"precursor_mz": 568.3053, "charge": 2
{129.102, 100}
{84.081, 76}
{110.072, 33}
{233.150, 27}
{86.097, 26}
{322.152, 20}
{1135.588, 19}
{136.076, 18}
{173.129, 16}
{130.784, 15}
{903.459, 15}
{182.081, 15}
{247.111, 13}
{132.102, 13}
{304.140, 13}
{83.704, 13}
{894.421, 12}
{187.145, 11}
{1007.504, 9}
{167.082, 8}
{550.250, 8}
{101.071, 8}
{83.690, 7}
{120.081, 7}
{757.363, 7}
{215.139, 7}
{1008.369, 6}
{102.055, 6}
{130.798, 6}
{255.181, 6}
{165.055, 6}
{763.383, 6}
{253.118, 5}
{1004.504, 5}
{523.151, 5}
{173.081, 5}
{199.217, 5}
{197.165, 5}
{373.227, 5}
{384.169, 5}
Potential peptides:
1. KLMKEDGTTL (0.99)
Calculated mass: 1134.5955 Da
Precursor error: +0.5 ppm
Intensity explained: 35%
Bond coverage: 5 of 9
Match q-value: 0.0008
Peak identities: immonium K-NH3 84.081 | immonium L/I 86.097 | immonium E 102.055 | y(1) 132.102 | y(2)-H2O 215.139 | y(2) 233.150 | b(3) 373.227 | y(7) 763.383 | y(8) 894.421 | b(8) 903.459 | b(9) 1004.504 | y(9) 1007.504

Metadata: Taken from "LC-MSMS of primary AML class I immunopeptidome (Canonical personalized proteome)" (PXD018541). Sample organism: Homo sapiens. No enzymatic digestion preceded the measurement of these peptides. Data were collected on Q Exactive HF.